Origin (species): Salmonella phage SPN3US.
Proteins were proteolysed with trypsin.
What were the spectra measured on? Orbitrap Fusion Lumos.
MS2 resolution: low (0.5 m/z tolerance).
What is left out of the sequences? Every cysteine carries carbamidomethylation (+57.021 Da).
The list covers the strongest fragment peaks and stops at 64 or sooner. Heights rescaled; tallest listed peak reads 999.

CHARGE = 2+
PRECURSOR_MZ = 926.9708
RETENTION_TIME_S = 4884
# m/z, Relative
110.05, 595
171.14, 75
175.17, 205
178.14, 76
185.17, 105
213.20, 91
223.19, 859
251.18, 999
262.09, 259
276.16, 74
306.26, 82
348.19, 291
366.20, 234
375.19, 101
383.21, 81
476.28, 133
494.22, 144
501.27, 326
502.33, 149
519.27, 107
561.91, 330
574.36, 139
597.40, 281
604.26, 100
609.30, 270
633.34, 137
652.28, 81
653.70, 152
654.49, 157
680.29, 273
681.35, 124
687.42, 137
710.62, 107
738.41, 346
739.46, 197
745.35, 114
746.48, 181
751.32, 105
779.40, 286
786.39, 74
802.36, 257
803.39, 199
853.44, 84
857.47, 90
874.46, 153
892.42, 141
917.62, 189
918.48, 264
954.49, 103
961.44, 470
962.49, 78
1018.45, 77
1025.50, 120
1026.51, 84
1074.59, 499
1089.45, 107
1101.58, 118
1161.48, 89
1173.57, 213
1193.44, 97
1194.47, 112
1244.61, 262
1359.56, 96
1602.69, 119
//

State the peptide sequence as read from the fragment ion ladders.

Precursor m/z 926.9708 at 2+ works out to 1851.927 Da neutral mass.

y ladder as read from the C-terminus, with water plus a proton (19.018) as the base:
y1 175.17: +156.15 = R
y2 306.26: +131.09 = M
y4 519.27: +213.01 = a gap that could be G + R, or N + V
y5 633.34: +114.07 = N
y6 746.48: +113.14 = L/I
y7 874.46: +127.98 = K/Q
y8 961.44: +86.98 = S
y9 1074.59: +113.15 = L/I
y10 1173.57: +98.98 = V
y11 1244.61: +71.04 = A
y? 1602.69: +358.08 = a gap, not read here
Gap between the last y ion and the whole peptide (MH+): 250.24 = a gap that could be H + L/I, or S + Y

b ladder, read from the N-terminal end, beginning with a proton (1.007):
b2 251.18: +250.17 = a gap that could be H + L/I, or S + Y
b3 366.20: +115.02 = D
b4 494.22: +128.02 = K/Q
b5 609.30: +115.08 = D
b6 680.29: +70.99 = A
b7 779.40: +99.11 = V
b8 892.42: +113.02 = L/I

Sequence with mass gaps: <250.17>D(K/Q)DAVLS(K/Q)LN<213.01>MR. L = Leu or Ile.

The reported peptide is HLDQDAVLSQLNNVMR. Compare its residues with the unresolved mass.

250.17 Da is HL, whose residues add up to 250.143.
213.01 Da is NV, whose residues add up to 213.111.
Whole peptide: calculated 1851.926 Da, measured 1851.927.

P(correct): 99%
Marked peaks:
251.18 → b2
223.19 → a2
1074.59 → y9
961.44 → y8
501.27 → y4-18
348.19 → b3-18
779.40 → b7
680.29 → b6
609.30 → b5
1244.61 → y11
366.20 → b3
1173.57 → y10
175.17 → y1
746.48 → y6
874.46 → y7
502.33 → y4-18 M+1
494.22 → b4
892.42 → b8
633.34 → y5
476.28 → b4-18
681.35 → b6 M+1
1602.69 → y14
519.27 → y4
751.32 → a7
857.47 → y7-17
306.26 → y2
652.28 → a6